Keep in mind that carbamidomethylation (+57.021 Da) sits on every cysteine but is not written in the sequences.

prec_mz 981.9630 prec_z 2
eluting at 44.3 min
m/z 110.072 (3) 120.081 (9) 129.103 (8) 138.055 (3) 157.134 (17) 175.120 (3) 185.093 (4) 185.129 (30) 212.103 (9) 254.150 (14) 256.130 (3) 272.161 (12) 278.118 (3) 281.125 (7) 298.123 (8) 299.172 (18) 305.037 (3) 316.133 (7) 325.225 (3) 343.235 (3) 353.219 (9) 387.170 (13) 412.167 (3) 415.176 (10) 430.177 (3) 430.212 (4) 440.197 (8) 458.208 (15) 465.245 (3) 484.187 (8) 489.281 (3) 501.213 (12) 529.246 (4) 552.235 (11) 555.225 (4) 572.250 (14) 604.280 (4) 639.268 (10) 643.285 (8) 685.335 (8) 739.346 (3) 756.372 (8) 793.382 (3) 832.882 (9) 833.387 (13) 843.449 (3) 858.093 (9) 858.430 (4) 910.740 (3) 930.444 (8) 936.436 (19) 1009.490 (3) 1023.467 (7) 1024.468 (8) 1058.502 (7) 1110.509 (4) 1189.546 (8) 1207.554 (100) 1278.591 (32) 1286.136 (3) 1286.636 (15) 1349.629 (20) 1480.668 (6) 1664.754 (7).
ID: AINPSMAAPSSPSLSHHQM (99%)
Calculated monoisotopic mass: 1961.9088 Da | Error: +1.4 ppm | Species: Homo sapiens | Observed mass: 1961.911 Da | Stretches of unproven order: A1-I2, P4-S5, P12-L14, Q18-M19
Matched peaks:
m/z 110.072 (3)(imm(H)) 120.081 (9)(?) 129.103 (8)(?) 138.055 (3)(?) 157.134 (17)(a2+) 175.120 (3)(?) 185.093 (4)(internal-PS) 185.129 (30)(b2+) 212.103 (9)(internal-NP) 254.150 (14)(?) 256.130 (3)(internal-APS) 272.161 (12)(?) 278.118 (3)(y2+) 281.125 (7)(?) 298.123 (8)(internal-PSM-H2O) 299.172 (18)(b3+) 305.037 (3)(?) 316.133 (7)(internal-PSM) 325.225 (3)(?) 343.235 (3)(?) 353.219 (9)(?) 387.170 (13)(internal-PSMA) 412.167 (3)(?) 415.176 (10)(y3+) 430.177 (3)(internal-NPSM) 430.212 (4)(?) 440.197 (8)(?) 458.208 (15)(internal-PSMAA) 465.245 (3)(b5-H2O+) 484.187 (8)(?) 489.281 (3)(?) 501.213 (12)(?) 529.246 (4)(?) 552.235 (11)(y4+) 555.225 (4)(?) 572.250 (14)(?) 604.280 (4)(y11++) 639.268 (10)(y5+) 643.285 (8)(?) 685.335 (8)(b7+) 739.346 (3)(b8-NH3+) 756.372 (8)(b8+) 793.382 (3)(?) 832.882 (9)(y16++) 833.387 (13)(y16++ isotope) 843.449 (3)(?) 858.093 (9)(?) 858.430 (4)(?) 910.740 (3)(?) 930.444 (8)(?) 936.436 (19)(y8+) 1009.490 (3)(?) 1023.467 (7)(y9+) 1024.468 (8)(y9+ isotope) 1058.502 (7)(?) 1110.509 (4)(y10+) 1189.546 (8)(y11-H2O+) 1207.554 (100)(y11+) 1278.591 (32)(y12+) 1286.136 (3)(?) 1286.636 (15)(?) 1349.629 (20)(y13+) 1480.668 (6)(y14+) 1664.754 (7)(y16+).

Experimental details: The sample material stems from Homo sapiens. Recorded for this sample: material: kidney tissue; method: LC-MS/MS, Q Exactive HF. Fragmentation | HCD.